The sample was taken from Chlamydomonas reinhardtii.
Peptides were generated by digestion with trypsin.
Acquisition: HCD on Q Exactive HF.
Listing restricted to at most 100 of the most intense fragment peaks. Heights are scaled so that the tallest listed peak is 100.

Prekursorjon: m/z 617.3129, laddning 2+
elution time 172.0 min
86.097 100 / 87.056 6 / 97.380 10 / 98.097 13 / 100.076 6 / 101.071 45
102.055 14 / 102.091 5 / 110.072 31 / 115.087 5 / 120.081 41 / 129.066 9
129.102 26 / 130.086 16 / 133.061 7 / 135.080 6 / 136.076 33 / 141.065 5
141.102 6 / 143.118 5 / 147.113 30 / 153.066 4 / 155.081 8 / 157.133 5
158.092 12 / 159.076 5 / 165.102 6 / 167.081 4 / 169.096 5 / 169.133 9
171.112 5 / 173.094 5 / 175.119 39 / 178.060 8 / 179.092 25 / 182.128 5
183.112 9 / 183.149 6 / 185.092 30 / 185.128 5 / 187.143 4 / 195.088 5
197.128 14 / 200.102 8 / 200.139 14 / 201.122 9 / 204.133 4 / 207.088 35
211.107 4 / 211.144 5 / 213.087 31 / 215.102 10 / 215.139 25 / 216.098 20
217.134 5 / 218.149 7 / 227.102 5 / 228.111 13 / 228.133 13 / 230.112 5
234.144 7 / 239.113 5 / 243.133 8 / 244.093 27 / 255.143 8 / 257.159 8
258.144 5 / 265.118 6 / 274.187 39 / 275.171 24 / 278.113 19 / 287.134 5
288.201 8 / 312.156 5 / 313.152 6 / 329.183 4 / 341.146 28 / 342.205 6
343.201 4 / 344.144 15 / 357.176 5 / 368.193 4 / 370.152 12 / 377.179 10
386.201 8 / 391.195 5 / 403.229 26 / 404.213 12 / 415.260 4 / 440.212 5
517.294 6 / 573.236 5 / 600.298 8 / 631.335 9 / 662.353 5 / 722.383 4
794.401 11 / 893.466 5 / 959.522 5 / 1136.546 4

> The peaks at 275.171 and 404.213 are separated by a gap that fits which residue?
The gap comes to 129.042. The residue that fits is glutamate (E), residue mass 129.043.

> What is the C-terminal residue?
K, lysine.

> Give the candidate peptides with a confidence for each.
{"PDQVYNLEGAK": 0.99}

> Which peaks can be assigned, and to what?
* 86.097 = imm L/I
* 87.056 = imm N
* 101.071 = imm Q
* 102.055 = imm E
* 129.102 = y1-H2O
* 130.086 = y1-NH3
* 136.076 = imm Y
* 147.113 = y1
* 185.092 = a2
* 200.139 = y2-H2O
* 201.122 = y2-NH3
* 213.087 = b2
* 218.149 = y2
* 257.159 = y3-H2O
* 258.144 = y3-NH3
* 275.171 = y3
* 313.152 = a3
* 341.146 = b3
* 357.176 = internal NLE
* 377.179 = internal VYN
* 386.201 = y4-H2O
* 391.195 = internal QVY
* 404.213 = y4
* 440.212 = b4
* 517.294 = y5
* 631.335 = y6
* 794.401 = y7
* 893.466 = y8
* 1136.546 = y10

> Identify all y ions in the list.
y1, y2, y3, y4, y5, y6, y7, y8 and y10.

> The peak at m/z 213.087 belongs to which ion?
The signal at m/z 213.087 corresponds to b2, namely the first 2 residues (PD), charge 1+.

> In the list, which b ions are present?
b2, b3 and b4.

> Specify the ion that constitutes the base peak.
Ion imm L/I is the peak at m/z 86.097: the immonium ion of leucine or isoleucine.